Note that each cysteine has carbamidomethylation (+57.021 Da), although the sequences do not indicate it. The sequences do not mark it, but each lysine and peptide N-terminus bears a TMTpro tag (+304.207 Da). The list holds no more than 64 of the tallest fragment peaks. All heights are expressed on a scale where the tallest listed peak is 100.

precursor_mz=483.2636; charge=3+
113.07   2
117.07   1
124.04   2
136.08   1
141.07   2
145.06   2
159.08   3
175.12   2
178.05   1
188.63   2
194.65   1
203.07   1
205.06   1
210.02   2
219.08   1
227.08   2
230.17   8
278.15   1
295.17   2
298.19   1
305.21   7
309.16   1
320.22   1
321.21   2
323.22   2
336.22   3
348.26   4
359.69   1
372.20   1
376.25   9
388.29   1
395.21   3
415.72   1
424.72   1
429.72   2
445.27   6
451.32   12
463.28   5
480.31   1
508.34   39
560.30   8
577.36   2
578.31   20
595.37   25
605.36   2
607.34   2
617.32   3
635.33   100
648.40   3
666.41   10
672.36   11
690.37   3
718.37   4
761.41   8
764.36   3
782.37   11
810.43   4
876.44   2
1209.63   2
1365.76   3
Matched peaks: 451.32: y1 | 508.34: y2 | 595.37: y3 | 298.19: y3(2+) | 666.41: y4 | 376.25: b1 | 463.28: b2 | 578.31: b3 | 635.33: b4 | 782.37: b5 | 577.36: y3-18 | 648.40: y4-18 | 445.27: b2-18 | 560.30: b3-18 | 617.32: b4-18 | 718.37: b5-64 | 764.36: b5-18 | 876.44: b7-64 | 348.26: a1 | 607.34: a4 | 117.07: int(SG-28) | 141.07: int(AS-18) | 145.06: int(SG) | 159.08: int(AS) | 203.07: int(SD) | 205.06: int(GM[Oxidation]) | 219.08: int(M[Oxidation]A) | 305.21: intact tag
Peptide call: ASDGM[Oxidation]ASGK
Certainty: very strong, 99%
PTMs: oxidation on M5 | Formula: C47[13C]14H104N12[15N]4O21S | Calculated mass: 1446.7634 Da | Mass error: +3.9 ppm | Share of listed intensity explained: 78% | Bonds covered: 8 of 8 | Peptide ends: one end was not made by the enzyme | Order not fixed by the main ion series: none

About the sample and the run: The peptides come from proteins digested with trypsin. Acquired on Orbitrap Exploris 480. Charge deconvolution was applied to those fragments whose charge was readable.